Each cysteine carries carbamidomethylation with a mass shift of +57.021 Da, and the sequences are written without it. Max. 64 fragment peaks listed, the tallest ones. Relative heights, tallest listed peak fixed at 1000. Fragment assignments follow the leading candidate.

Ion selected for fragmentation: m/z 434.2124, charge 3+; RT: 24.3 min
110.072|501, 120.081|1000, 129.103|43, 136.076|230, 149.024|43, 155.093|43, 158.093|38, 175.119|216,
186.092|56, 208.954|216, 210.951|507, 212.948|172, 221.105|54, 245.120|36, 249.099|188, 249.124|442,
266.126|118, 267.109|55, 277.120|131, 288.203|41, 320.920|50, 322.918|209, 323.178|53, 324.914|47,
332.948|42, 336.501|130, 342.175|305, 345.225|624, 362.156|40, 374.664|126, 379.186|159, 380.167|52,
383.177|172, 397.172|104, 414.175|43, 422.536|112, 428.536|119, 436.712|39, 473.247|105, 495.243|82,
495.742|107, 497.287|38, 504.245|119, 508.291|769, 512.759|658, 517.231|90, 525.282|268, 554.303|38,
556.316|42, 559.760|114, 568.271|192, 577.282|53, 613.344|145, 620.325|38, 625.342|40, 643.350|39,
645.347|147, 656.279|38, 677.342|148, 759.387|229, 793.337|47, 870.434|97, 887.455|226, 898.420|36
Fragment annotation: 175.119: y1, 288.203: y2, 345.225: y3, 508.291: y4, 645.347: y5, 323.178: y5^2, 759.387: y6, 887.455: y7, 512.759: y8^2, 342.175: y8^3, 577.282: y9^2, 277.120: b2, 414.175: b3, 656.279: b5, 793.337: b6, 397.172: b6^2, 158.093: y1-NH3, 870.434: y7-NH3, 504.245: y8-NH3^2, 568.271: y9-H2O^2, 249.124: a2, 428.536: precursor-NH3^3, 249.099: internal EH-H2O, 266.126: internal HQ, 267.109: internal EH, 380.167: internal HQN, 517.231: internal HQNH, 110.072: immonium H, 120.081: immonium F, 136.076: immonium Y
Candidates, best first:
- FEHQNHYGIR [high, 99%]
Intensity explained: 66%; Bond coverage: 9 of 9; Residues the ladder does not order: none

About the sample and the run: Taxon: Homo sapiens. Note that fragmentation was by HCD.